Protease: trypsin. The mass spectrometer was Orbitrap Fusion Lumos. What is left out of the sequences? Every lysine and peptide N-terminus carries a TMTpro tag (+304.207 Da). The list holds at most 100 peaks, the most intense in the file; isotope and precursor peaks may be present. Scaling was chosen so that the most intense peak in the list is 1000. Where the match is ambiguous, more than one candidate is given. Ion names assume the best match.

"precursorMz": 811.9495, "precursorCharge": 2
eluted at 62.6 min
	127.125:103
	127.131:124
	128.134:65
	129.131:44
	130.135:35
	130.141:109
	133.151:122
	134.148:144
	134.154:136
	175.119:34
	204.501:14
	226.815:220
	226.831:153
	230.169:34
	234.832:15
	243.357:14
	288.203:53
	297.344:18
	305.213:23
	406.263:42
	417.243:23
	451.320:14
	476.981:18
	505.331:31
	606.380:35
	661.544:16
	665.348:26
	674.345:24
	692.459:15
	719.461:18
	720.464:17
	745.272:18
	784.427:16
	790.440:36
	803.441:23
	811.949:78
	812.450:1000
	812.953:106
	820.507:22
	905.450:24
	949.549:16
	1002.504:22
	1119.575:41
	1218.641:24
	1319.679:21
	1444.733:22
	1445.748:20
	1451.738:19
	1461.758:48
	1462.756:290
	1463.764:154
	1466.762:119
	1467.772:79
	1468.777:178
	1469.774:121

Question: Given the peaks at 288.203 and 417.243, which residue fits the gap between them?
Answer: The gap comes to 129.040. The residue that fits is glutamate (E), residue mass 129.043.

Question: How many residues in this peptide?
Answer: It contains 12 residues.

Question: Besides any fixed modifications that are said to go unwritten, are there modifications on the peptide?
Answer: No, none.

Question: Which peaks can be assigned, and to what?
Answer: 175.119 -> y1, 288.203 -> y2, 417.243 -> y3, 674.345 -> y6, 406.263 -> b1, 505.331 -> b2, 606.380 -> b3, 719.461 -> b4, 820.507 -> b5, 949.549 -> b6, 803.441 -> precursor-NH3++, 811.949 -> precursor++, 305.213 -> tag ion, 127.125 -> reporter, 127.131 -> reporter, 128.134 -> reporter, 129.131 -> reporter, 130.135 -> reporter, 130.141 -> reporter, 133.151 -> reporter, 134.148 -> reporter, 134.154 -> reporter, 720.464 -> b4 M+1

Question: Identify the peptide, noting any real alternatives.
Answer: TVTLTEAGEELR (confidence 0.99)

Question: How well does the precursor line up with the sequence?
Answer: Theoretical m/z = 811.9497, thus error = -0.2 ppm.

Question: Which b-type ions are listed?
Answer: b1, b2, b3, b4, b5 and b6.

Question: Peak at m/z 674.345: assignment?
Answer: The identity of the m/z 674.345 peak is y6: the last 6 residues (AGEELR), charge 1+.

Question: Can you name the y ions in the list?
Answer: y1, y2, y3 and y6.